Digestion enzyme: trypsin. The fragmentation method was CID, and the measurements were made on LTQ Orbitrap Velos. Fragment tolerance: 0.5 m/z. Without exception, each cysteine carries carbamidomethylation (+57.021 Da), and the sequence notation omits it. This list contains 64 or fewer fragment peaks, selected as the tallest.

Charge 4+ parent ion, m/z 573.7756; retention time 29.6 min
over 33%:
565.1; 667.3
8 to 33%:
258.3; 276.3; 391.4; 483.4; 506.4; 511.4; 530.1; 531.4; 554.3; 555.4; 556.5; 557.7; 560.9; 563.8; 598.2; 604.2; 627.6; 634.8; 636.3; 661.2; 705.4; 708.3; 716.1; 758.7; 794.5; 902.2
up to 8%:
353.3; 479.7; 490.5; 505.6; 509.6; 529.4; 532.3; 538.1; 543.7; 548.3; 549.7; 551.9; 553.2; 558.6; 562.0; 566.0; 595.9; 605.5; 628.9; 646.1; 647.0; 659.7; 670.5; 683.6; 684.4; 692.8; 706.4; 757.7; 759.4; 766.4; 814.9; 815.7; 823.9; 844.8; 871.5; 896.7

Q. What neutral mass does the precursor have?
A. 2291.073 Da, obtained as 4 × (m/z − 1.00728).

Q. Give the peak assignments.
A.
ion	m/z
y2 +EK	276.3
y3 +D	391.4
y5 +NV	604.2
y6 +T	705.4
y11++	636.3
y13++ +M(ox)I	766.4
y14++ +D	823.9
b5	483.4
b13+++	506.4
b14++ +A	794.5
b14+++	530.1
b15+++ +T	563.8
b16++ +N	902.2
y2-H2O	258.3
b18-H2O+++	667.3
b9++ or y13+++	511.4
y6 isotope	706.4

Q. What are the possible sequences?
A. KVALAYDM(ox)IDHQDATNVDEK
Match confidence: 0.99

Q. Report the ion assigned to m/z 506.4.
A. The peak at m/z 506.4 is assigned to b13+++, which represents the first 13 residues (KVALAYDMIDHQD), charge 3+.

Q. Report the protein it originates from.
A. D-xylose 1-dehydrogenase (NADP(+), D-xylono-1,5-lactone-forming) (BN1708_007843, A0A0G4MWQ0), residues 504 to 523; the same sequence is also encoded elsewhere (other genes: 4).

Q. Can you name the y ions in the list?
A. y2, y3, y5, y6, y11, y13 and y14.